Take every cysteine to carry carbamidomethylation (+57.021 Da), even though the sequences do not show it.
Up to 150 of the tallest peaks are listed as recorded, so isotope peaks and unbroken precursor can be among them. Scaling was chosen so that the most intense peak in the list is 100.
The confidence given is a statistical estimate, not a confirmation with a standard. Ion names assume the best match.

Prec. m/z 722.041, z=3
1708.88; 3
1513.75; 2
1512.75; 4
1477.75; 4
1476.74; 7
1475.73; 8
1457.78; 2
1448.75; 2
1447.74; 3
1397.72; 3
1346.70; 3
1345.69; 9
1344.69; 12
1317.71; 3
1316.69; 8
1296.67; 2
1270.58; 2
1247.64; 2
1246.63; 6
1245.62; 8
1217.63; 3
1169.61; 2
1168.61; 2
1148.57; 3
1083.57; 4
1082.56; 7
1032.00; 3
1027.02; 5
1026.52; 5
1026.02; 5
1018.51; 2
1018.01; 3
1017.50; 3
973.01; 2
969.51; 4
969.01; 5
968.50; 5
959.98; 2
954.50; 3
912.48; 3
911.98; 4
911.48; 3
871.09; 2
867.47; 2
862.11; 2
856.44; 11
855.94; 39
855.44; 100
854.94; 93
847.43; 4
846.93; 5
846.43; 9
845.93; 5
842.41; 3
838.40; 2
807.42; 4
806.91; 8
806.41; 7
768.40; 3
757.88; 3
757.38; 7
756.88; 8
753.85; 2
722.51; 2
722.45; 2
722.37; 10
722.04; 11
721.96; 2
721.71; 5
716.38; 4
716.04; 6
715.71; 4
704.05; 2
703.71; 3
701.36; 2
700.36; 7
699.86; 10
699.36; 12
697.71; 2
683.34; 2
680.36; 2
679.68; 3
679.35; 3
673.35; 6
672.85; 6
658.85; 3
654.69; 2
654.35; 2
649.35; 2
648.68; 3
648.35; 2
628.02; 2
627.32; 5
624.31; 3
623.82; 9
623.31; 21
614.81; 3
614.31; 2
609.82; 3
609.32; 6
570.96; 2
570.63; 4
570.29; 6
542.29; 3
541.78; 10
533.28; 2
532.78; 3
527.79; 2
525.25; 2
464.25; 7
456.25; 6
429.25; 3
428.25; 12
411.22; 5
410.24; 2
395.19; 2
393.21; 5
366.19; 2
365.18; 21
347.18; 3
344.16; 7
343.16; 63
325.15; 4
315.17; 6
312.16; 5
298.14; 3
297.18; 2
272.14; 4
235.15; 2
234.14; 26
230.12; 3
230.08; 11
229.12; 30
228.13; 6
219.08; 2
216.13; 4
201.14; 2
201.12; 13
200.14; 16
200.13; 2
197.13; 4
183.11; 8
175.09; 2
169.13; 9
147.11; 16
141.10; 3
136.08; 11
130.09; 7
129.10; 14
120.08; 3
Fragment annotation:
mz,ion
147.11,y_1
234.14,y_2
365.18,y_3
464.25,y_4
627.32,y_5
842.41,y_7
1168.61,y_10
1296.67,y_11
1397.72,y_12
699.36,y_12++
1512.75,y_13
756.88,y_13++
806.41,y_14++
1708.88,y_15
854.94,y_15++
911.48,y_16++
968.50,y_17++
1026.02,y_18++
229.12,b_2
343.16,b_3
456.25,b_4
129.10,y_1-H2O
130.09,y_1-NH3
216.13,y_2-H2O
347.18,y_3-H2O
845.93,y_15-H2O++
846.43,y_15-NH3++
959.98,y_17-NH3++
1017.50,y_18-NH3++
325.15,b_3-H2O
201.12,a_2
315.17,a_3
428.25,a_4
716.04,parent-H2O+++
722.04,parent+++
1082.56,parent++
169.13,int. PV-CO
197.13,int. PV
200.14,int. NL-CO
219.08,int. MS
228.13,int. NL
230.08,int. DN
312.16,int. PVD
136.08,immonium Y
201.14,int. NL-CO M+1
230.12,b_2 M+1
235.15,y_2 M+1
344.16,b_3 M+1
366.19,y_3 M+1
429.25,a_4 M+1
699.86,y_12++ M+1
700.36,y_12++ M+2
716.38,parent-H2O+++ M+1
722.37,parent+++ M+1
757.38,y_13++ M+1
757.88,y_13++ M+2
806.91,y_14++ M+1
807.42,y_14++ M+2
846.93,y_15-NH3++ M+1
847.43,y_15-NH3++ M+2
855.44,y_15++ M+1
855.94,y_15++ M+2
856.44,y_15++ M+3
911.98,y_16++ M+1
912.48,y_16++ M+2
969.01,y_17++ M+1
969.51,y_17++ M+2
1018.01,y_18-NH3++ M+1
1018.51,y_18-NH3++ M+2
1026.52,y_18++ M+1
1027.02,y_18++ M+2
1169.61,y_10 M+1
1513.75,y_13 M+1
Suggested sequence: LDNLPVDTQARVSQYVMSK, 99%
Modified residues: none; Formula: C93H154N26O31S; Theoretical neutral mass: 2163.0994 Da; Share of listed intensity explained: 72%; Bond coverage: 15 of 18

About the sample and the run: Sample source (organism): Trichoplusia ni. Peptides were produced with trypsin as the protease. How were the spectra acquired? On Orbitrap Exploris 480, using HCD.